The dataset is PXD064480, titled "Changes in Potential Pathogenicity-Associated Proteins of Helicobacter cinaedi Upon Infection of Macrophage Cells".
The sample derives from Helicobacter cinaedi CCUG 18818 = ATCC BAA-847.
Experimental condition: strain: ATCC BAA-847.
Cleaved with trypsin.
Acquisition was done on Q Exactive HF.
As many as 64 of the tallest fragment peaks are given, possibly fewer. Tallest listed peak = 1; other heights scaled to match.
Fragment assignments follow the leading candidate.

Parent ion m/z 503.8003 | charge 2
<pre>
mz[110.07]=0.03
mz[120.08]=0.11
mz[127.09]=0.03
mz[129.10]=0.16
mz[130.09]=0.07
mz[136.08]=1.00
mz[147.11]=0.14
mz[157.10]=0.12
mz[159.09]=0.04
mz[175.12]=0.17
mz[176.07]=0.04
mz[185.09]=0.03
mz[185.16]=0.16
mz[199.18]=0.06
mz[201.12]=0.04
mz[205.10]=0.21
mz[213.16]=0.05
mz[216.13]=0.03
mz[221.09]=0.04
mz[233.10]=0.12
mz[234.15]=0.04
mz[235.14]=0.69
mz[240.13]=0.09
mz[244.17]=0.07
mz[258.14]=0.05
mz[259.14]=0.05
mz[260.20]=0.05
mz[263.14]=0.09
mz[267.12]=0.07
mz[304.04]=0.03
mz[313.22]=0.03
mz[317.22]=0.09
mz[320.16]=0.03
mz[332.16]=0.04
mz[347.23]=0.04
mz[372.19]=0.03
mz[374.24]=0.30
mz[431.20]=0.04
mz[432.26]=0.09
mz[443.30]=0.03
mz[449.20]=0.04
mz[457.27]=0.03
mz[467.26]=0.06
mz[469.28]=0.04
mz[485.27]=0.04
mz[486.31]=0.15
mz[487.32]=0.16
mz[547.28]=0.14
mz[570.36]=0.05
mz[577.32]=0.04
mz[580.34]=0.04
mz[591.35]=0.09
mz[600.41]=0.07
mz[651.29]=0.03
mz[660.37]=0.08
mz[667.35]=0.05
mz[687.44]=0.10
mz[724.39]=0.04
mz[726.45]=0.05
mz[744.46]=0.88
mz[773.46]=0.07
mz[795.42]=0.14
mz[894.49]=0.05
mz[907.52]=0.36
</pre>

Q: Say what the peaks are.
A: 147.11 -> y1; 260.20 -> y2; 317.22 -> y3; 374.24 -> y4; 487.32 -> y5; 244.17 -> y5++; 600.41 -> y6; 687.44 -> y7; 744.46 -> y8; 907.52 -> y9; 263.14 -> b2; 320.16 -> b3; 129.10 -> y1-H2O; 130.09 -> y1-NH3; 726.45 -> y8-H2O; 235.14 -> a2; 201.12 -> int. SL; 221.09 -> int. YG; 136.08 -> immonium Y

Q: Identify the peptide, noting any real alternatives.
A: VYGSLIGGIK
Probability correct: 99%
Probably mixed in: IVAFTELSK, charge 2, m/z 504.29; its peaks: 213.16 -> b2; 234.15 -> y2; 347.23 -> y3; 577.32 -> y5; 724.39 -> y6; 795.42 -> y7; 894.49 -> y8